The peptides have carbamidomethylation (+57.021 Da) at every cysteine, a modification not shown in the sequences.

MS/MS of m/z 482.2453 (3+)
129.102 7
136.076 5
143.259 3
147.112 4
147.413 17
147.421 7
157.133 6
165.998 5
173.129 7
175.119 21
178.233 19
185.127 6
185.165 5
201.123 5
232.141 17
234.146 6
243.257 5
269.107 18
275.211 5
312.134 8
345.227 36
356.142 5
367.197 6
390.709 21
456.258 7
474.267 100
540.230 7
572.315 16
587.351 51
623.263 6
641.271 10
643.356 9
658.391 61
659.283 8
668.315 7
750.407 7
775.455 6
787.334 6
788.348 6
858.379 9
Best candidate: MHSTTTQAIEIGR
Probability correct: 99%
Molecular formula: C59H101N19O21S | Precursor mass error: +0.0 ppm | Matched intensity: 64% | Backbone bonds with an ion: 9 of 12 | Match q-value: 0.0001 | From protein: Zinc phosphodiesterase ELAC protein 2 (LOC113492130, A0A7E5VAF5) | Residues: 790-802 | Observed mass: 1443.714 Da | Order not fixed by the main ion series: M1-H2
Identified fragments:
| m/z | ion |
|---|---|
| 175.119 | y1 |
| 232.141 | y2 |
| 345.227 | y3 |
| 474.267 | y4 |
| 587.351 | y5 |
| 658.391 | y6 |
| 269.107 | b2 |
| 356.142 | b3 |
| 659.283 | b6 |
| 787.334 | b7 |
| 858.379 | b8 |
| 456.258 | y4-H2O |
| 641.271 | b6-H2O |
| 157.133 | int AI-CO |
| 185.127 | int AI |

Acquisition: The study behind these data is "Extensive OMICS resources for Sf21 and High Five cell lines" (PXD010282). Species listed for the study: Spodoptera frugiperda and Trichoplusia ni. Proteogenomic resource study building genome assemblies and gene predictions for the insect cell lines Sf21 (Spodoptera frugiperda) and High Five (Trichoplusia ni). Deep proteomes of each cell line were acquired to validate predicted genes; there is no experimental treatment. Conditions of this sample: strain: High Five; material: cells; extract: tryptic peptides, high pH reversed-phase prefractionated; method: MaxQuant Andromeda peak list, HCD FTMS. Enzyme: trypsin. Fragment peaks have been charge-reduced to 1+ wherever their charge could be determined.